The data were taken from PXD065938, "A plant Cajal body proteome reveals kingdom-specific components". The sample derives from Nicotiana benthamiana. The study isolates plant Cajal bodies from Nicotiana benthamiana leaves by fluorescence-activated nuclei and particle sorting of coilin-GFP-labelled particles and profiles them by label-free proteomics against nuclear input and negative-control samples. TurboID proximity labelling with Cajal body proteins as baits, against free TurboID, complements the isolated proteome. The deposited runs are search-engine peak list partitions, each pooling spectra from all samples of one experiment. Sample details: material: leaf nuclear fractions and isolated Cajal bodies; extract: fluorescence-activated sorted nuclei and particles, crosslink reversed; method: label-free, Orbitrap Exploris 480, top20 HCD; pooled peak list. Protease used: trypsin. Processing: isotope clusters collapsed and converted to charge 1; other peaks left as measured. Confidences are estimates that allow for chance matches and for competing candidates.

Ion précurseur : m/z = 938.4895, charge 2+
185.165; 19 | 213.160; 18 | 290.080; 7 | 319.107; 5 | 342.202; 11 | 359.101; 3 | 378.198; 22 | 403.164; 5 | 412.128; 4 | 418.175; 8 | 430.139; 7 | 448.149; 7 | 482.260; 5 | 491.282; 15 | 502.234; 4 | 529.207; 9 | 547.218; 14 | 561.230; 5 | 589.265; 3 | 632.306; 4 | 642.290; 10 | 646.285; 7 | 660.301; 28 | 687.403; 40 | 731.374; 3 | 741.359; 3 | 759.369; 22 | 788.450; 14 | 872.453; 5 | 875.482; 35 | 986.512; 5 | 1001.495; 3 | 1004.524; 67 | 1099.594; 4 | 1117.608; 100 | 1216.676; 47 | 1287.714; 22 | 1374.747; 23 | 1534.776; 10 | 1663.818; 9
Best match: VIEC(cam)SAVIESTPVIGSSK (0.99)
Theoretical neutral mass: 1874.9659 Da | Share of listed intensity explained: 91% | Bonds covered: 12 of 17 | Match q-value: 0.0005 | Source protein: Coilin-like protein (U6BQ51) | Neutral mass: 1874.964 Da | Order not fixed by the main ion series: V1-I2, P12-V13, G15-K18
Peak annotations:
mz,ion
378.198,y4
491.282,y5
687.403,y7
788.450,y8
875.482,y9
1004.524,y10
1117.608,y11
1216.676,y12
1287.714,y13
1374.747,y14
1534.776,y15
1663.818,y16
213.160,b2
342.202,b3
502.234,b4
589.265,b5
660.301,b6
759.369,b7
872.453,b8
1001.495,b9
986.512,y10-H2O
1099.594,y11-H2O
642.290,b6-H2O
741.359,b7-H2O
185.165,a2
632.306,a6
731.374,a7
290.080,int EC(cam)
319.107,int C(cam)SA
403.164,int IEC(cam)
418.175,int C(cam)SAV
448.149,int EC(cam)SA